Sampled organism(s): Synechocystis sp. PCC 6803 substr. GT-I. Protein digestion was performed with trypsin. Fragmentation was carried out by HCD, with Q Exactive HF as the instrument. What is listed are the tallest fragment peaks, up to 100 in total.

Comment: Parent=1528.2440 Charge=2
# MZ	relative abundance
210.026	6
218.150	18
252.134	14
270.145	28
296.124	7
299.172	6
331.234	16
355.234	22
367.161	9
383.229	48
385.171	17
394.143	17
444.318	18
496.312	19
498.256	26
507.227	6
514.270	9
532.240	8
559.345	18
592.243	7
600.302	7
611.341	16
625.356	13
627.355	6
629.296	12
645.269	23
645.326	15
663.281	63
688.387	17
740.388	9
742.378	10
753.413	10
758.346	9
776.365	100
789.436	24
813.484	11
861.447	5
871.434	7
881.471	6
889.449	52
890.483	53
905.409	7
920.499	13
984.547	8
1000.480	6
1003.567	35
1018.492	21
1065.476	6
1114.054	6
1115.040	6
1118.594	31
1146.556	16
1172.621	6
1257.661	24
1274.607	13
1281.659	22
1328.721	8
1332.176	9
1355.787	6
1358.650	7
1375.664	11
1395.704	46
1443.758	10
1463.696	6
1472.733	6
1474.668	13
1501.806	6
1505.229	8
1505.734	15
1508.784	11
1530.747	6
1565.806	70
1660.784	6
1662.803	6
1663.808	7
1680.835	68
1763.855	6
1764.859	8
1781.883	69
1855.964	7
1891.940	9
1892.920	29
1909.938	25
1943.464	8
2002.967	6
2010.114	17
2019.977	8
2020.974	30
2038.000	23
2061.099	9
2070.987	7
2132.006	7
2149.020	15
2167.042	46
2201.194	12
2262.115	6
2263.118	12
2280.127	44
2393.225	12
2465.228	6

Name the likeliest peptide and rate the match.
MFDPTAIIEQQTN(deam)GINYDITTEDLIAK
Confidence in the match: near certain

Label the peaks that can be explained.
218.15 [y2], 331.23 [y3], 444.32 [y4], 559.35 [y5], 688.39 [y6], 789.44 [y7], 890.48 [y8], 1003.57 [y9], 1118.59 [y10], 1281.66 [y11], 1395.70 [y12], 1508.78 [y13], 1565.81 [y14], 1680.84 [y15], 1781.88 [y16], 1909.94 [y17], 2038.00 [y18], 2167.04 [y19], 2280.13 [y20], 2393.23 [y21], 394.14 [b3], 592.24 [b5], 663.28 [b6], 776.37 [b7], 889.45 [b8], 1018.49 [b9], 1146.56 [b10], 1274.61 [b11], 1375.66 [b12], 1660.78 [b15], 1663.81 [y15-NH3], 1764.86 [y16-NH3], 1891.94 [y17-H2O], 1892.92 [y17-NH3], 2019.98 [y18-H2O], 2020.97 [y18-NH3], 2262.12 [y20-H2O], 2263.12 [y20-NH3], 645.27 [b6-H2O], 871.43 [b8-H2O], 1000.48 [b9-H2O], 252.13 [PTA-H2O internal], 270.15 [PTA internal], 383.23 [PTAI internal], 385.17 [DPTA internal], 496.31 [PTAII internal], 625.36 [PTAIIE internal]